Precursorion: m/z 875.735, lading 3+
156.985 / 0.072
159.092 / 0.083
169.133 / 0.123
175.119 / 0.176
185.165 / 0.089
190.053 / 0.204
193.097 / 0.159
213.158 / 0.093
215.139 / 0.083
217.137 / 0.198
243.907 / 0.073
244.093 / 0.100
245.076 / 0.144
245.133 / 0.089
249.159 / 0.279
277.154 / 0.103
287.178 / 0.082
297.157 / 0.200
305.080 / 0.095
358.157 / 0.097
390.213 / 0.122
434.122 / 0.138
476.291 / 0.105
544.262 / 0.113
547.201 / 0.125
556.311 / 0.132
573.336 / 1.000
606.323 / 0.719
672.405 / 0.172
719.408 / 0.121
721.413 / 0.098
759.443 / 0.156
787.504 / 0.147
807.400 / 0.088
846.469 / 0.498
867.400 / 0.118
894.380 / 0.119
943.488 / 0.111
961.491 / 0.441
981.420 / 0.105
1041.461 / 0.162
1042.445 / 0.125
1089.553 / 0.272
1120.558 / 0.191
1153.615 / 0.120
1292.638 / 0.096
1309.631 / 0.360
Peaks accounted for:
573.336 → y5
846.469 → y8
961.491 → y9
1309.631 → y12
249.159 → a2
1089.553 → y10
217.137 → internal-LM-CO
175.119 → y1
672.405 → y6
759.443 → y7
556.311 → y5-NH3
943.488 → y9-H2O
277.154 → b2
244.093 → internal-DQ
245.133 → internal-LM
215.139 → internal-TI
Candidates:
1. IYDQSFASC[Carbamidomethyl]LMGYQDSSVPSTIR (90%)
Modifications: carbamidomethylation on C9
Chemical formula: C113H173N29O39S2
Monoisotopic mass: 2624.1887 Da
Share of listed intensity explained: 49%
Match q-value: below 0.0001
Source protein: Protein EMP47 (EMP47, P43555)
Taxon: Saccharomyces cerevisiae
Order taken from the database: I1-Y2, D3-M11, G12-Y13, P19-I22

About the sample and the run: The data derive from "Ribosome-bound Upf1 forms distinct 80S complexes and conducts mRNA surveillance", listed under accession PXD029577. Species: Saccharomyces cerevisiae. Sample details: method: Orbitrap Fusion Lumos, C-terminal FLAG tag dataset. Digested with trypsin.